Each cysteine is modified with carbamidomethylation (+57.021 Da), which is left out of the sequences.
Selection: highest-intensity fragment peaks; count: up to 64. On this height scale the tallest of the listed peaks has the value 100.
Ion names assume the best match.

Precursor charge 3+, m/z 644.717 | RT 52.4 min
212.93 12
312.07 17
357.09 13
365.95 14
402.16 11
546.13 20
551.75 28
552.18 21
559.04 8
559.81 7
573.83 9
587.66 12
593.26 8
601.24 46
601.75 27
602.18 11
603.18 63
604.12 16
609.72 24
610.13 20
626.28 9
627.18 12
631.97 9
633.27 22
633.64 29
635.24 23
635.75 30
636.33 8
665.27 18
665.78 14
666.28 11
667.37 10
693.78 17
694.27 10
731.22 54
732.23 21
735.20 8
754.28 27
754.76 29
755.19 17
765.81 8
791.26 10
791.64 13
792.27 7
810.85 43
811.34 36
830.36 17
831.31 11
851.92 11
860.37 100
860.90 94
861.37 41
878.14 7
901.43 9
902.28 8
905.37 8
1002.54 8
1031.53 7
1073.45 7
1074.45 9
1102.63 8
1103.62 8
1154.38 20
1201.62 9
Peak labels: 402.16 y4, 546.13 y6 +GS, 603.18 y7 +G, 731.22 y8 +Q, 830.36 y9 +V, 633.64 y14++, 754.76 y16++ +NK, 810.85 y17++ +L, 860.37 y18++ +V, 212.93 b2 +VI, 312.07 b3 +V, 1031.53 b10, 1102.63 b11 +A, 551.75 b11++, 1201.62 b12 +V, 601.24 b12++, 665.27 b13++ +Q, 693.78 b14++ +G, 765.81 b16++ +GS, 901.43 y10 or b9-NH3, 604.12 y7 iso1, 732.23 y8 iso1, 831.31 y9 iso1
Peptide candidates:
1. VIVLNKPPGLAVQGGSGVAR, probability 50%
2. VIVLNKPPGIAVQGGSGVAR, probability 50%
The sequence fits with Ile and with Leu.
Neutral mass: 1931.129 Da

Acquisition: The sample was sourced from Rhizobium cf. leguminosarum. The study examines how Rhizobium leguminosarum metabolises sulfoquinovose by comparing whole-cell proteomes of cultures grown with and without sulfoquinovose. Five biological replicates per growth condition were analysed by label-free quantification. Conditions of this sample: material: whole cell lysate; treatment: sulfoquinovose. The proteins underwent trypsin digestion. Spectra from LTQ Orbitrap Elite, fragmentation method CID. MS2 resolution: low (0.5 m/z tolerance).